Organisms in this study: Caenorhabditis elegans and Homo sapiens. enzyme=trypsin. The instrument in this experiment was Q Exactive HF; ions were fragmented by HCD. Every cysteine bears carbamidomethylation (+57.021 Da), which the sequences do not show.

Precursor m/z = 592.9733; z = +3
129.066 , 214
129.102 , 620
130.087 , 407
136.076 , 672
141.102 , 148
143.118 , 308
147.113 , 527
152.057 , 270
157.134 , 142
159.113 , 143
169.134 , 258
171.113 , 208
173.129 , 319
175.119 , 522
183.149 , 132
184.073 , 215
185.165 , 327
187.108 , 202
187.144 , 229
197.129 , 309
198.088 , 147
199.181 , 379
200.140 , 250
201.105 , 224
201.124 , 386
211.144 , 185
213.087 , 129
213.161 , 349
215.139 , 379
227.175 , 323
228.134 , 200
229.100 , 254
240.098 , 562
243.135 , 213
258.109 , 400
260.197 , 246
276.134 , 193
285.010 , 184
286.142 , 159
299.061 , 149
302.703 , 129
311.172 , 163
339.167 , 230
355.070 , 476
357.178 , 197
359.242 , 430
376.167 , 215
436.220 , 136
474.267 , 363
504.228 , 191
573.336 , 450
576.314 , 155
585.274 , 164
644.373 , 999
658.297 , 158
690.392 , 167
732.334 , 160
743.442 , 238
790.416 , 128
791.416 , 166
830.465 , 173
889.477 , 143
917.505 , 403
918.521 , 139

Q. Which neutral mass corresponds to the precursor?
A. 1775.898 Da = 3 × (m/z − 1.00728).

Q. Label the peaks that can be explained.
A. 175.119 = y1, 240.098 = b2-H2O, 258.109 = b2, 286.142 = internal AVD, 339.167 = b3-H2O, 357.178 = b3, 359.242 = y3, 376.167 = internal PMF, 436.220 = b4-H2O, 474.267 = y4, 504.228 = internal PMFQ, 573.336 = y5, 585.274 = b5, 644.373 = y6, 732.334 = b6, 743.442 = y7, 917.505 = y9

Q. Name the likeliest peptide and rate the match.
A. EQVPMFQSSVAVDLAR
Probability: 0.99

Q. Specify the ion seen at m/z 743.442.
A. m/z 743.442 is y7: the last 7 residues (VAVDLAR), charge 1+.

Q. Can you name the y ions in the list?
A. y1, y3, y4, y5, y6, y7 and y9.